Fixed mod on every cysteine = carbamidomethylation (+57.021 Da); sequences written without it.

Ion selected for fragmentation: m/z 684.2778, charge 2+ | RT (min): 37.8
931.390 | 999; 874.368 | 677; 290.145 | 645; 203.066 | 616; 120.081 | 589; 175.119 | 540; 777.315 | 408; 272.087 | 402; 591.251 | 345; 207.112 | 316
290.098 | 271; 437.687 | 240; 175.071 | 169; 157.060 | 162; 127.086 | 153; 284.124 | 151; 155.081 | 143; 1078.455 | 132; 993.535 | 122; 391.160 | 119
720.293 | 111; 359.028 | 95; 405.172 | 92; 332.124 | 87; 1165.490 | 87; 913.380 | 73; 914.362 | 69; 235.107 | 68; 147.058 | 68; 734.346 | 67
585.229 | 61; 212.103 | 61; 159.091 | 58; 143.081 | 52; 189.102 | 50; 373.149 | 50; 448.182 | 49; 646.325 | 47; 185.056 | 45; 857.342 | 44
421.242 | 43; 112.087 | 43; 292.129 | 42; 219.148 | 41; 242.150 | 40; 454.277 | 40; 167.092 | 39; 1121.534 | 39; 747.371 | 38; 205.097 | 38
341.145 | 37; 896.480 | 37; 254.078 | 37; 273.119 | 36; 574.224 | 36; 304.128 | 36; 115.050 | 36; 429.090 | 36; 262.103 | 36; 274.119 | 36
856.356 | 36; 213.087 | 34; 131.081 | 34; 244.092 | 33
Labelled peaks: 175.119 -> y1; 290.145 -> y2; 405.172 -> y3; 720.293 -> y5; 874.368 -> y7; 437.687 -> y7^2+; 931.390 -> y8; 1078.455 -> y9; 1165.490 -> y10; 203.066 -> b2; 290.098 -> b3; 273.119 -> y2-NH3; 574.224 -> y4-NH3; 856.356 -> y7-H2O; 857.342 -> y7-NH3; 913.380 -> y8-H2O; 914.362 -> y8-NH3; 185.056 -> b2-H2O; 272.087 -> b3-H2O; 175.071 -> a2; 262.103 -> a3; 127.086 -> internal-GP-CO; 155.081 -> internal-GP; 205.097 -> internal-FG; 207.112 -> internal-SF-CO; 212.103 -> internal-GPG; 235.107 -> internal-SF; 274.119 -> internal-SFG-H2O; 284.124 -> internal-PGE; 292.129 -> internal-SFG; 341.145 -> internal-GPGE; 373.149 -> internal-GEW; 585.229 -> internal-PGEWD; 112.087 -> imm(R-NH3); 120.081 -> imm(F); 159.091 -> imm(W)
Peptide candidates:
  SDSFGPGEWDDR (prob. 99%)
Formula: C58H78N16O23 | Calculated mass: 1366.5426 Da | Precursor error: -1.1 ppm | Intensity explained: 76% | From protein: Protein lifeguard 3 (TMBIM1, Q969X1) | Residues the ladder does not order: S1-D2, P6-G7, E8-W9

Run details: The sample analysed here came from Homo sapiens. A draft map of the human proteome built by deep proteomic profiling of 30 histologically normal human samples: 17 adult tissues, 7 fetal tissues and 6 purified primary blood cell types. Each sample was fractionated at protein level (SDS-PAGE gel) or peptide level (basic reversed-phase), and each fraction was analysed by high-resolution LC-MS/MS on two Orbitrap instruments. Fragmentation by HCD.